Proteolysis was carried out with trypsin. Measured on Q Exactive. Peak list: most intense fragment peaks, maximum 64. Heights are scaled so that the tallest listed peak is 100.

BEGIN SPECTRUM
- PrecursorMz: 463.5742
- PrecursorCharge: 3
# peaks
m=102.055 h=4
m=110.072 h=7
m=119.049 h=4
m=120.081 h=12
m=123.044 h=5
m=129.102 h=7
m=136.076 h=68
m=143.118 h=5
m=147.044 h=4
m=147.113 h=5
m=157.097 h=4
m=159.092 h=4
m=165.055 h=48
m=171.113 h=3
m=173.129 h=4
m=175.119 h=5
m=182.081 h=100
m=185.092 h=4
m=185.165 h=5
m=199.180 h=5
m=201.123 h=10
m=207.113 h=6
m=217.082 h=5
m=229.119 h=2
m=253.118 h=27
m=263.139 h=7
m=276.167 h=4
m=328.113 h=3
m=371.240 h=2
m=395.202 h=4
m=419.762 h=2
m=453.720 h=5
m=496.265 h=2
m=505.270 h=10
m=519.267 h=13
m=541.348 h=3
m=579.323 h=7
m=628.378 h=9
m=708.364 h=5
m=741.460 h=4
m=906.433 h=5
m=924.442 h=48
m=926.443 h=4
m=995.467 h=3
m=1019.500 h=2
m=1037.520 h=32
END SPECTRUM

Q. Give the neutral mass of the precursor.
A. Result 1387.701 Da; calc: (m/z − 1.00728) × 3.

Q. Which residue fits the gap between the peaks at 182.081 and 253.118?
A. The gap equals 71.037 and corresponds to alanine (A), which has a residue mass of 71.037.

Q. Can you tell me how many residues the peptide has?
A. Its length is 12 residues.

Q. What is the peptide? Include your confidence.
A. KHEAIETDIVAY
Reliability: 99%
Runners-up: n/a

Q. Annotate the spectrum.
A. 182.08 -> y1 | 253.12 -> y2 | 395.20 -> b3 | 579.32 -> b5 | 708.36 -> b6 | 924.44 -> b8 | 1037.52 -> b9 | 519.27 -> b9²⁺ | 906.43 -> b8-H2O | 453.72 -> b8-H2O²⁺ | 1019.50 -> b9-H2O | 143.12 -> internal-VA-CO | 171.11 -> internal-VA | 201.12 -> internal-DI-CO | 217.08 -> internal-TD | 229.12 -> internal-DI | 102.06 -> immonium E | 110.07 -> immonium H | 136.08 -> immonium Y

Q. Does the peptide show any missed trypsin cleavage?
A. 1, namely after K1.

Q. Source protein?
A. Spectrin beta chain (Sptbn2, Q68FG2), residues 466 to 477.